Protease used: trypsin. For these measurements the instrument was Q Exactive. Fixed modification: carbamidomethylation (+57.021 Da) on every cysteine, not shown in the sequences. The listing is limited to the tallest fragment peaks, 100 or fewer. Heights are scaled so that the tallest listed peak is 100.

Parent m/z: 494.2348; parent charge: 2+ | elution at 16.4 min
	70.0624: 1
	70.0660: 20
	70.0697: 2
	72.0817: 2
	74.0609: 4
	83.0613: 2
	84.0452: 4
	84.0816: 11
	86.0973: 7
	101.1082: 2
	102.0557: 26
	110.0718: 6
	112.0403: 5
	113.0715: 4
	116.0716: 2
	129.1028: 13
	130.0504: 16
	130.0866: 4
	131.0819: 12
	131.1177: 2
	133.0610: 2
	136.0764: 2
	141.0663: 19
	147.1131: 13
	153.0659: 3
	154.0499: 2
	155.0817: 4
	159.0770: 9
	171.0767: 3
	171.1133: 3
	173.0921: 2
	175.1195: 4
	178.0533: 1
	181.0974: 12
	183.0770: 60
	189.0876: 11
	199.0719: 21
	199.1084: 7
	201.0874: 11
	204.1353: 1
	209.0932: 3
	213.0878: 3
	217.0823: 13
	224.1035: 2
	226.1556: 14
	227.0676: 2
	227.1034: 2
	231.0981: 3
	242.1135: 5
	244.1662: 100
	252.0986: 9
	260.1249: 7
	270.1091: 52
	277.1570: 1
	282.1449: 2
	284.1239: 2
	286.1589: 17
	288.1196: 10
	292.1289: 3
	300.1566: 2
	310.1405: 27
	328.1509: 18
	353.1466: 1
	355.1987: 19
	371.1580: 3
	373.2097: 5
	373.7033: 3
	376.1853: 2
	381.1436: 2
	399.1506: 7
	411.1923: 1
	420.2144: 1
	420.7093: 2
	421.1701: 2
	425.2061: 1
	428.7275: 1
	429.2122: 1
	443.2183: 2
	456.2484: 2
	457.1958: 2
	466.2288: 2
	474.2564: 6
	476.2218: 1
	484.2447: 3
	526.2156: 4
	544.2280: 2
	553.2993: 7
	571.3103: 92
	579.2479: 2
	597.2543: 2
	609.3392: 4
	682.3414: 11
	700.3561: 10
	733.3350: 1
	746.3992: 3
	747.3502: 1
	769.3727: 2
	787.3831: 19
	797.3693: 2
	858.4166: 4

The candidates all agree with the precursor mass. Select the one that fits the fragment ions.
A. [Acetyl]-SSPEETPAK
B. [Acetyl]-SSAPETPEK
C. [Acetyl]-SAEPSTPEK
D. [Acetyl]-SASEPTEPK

Option: D; peptide: [Acetyl]-SASEPTEPK. Per candidate, the matched b and y ions number 4 for A, 8 for B, 7 for C and 12 for D.

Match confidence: 99%
Labelled peaks: 70.0660: Imm-P, 74.0609: Imm-T, 84.0452: Imm-E-H2O, 84.0816: Imm-K-NH3, 101.1082: Imm-K, 102.0557: a1+, 129.1028: y1-H2O+, 130.0504: b1+, 130.0866: y1-NH3+, 131.0819: int AS-CO, 141.0663: int AS-H2O, 147.1131: y1+, 159.0770: int AS, 171.1133: int PT-CO, 173.0921: a2+, 181.0974: int PT-H2O, 183.0770: b2-H2O+, 189.0876: int SE-CO, 199.0719: int SE-H2O, 199.1084: int PT, 201.0874: b2+, 209.0932: int EP-H2O, 213.0878: int TE-H2O, 217.0823: int SE, 226.1556: y2-H2O+, 227.1034: int EP, 231.0981: int TE, 244.1662: y2+, 260.1249: a3+, 270.1091: b3-H2O+, 277.1570: y5-H2O++, 286.1589: y5++, 288.1196: b3+, 310.1405: int EPT-H2O, 328.1509: int EPT, 355.1987: y3-H2O+, 373.2097: y3+, 399.1506: b4-H2O+, 420.7093: y8-H2O++, 425.2061: int PTEP, 456.2484: y4-H2O+, 457.1958: int EPTE, 474.2564: y4+, 553.2993: y5-H2O+, 571.3103: y5+, 597.2543: b6-H2O+, 682.3414: y6-H2O+, 700.3561: y6+, 769.3727: y7-H2O+, 787.3831: y7+, 858.4166: y8+